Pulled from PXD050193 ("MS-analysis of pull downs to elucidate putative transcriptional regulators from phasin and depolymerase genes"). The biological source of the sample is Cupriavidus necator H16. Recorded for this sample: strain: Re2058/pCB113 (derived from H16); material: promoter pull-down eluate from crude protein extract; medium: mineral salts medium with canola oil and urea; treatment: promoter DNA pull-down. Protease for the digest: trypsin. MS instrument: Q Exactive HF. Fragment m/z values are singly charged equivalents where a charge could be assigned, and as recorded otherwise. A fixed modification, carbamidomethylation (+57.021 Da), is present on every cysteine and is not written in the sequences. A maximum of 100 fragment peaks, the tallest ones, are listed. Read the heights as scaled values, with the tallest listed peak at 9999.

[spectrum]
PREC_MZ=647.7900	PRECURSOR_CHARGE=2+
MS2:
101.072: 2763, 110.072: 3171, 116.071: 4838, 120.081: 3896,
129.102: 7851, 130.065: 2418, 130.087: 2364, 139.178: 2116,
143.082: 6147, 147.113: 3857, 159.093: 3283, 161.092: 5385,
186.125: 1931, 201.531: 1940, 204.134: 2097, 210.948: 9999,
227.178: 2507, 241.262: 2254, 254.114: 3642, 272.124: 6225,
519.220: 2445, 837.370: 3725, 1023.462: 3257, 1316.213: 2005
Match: [+42.0106]-TQWTAEQCTK [highly likely]
PTMs: acetylation on the N-terminus
Elemental formula: C54H83N15O20S
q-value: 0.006
Organism: Cupriavidus necator
Residues the ladder does not order: T1-Q2, T4-T9
Ions assigned:
y1: 147.113
y7: 837.370
y8: 1023.462
b2: 272.124
y1-H2O: 129.102
y1-NH3: 130.087
y4-NH3: 519.220
b2-H2O: 254.114
a1: 116.071
Imm-Q: 101.072
Imm-W: 159.093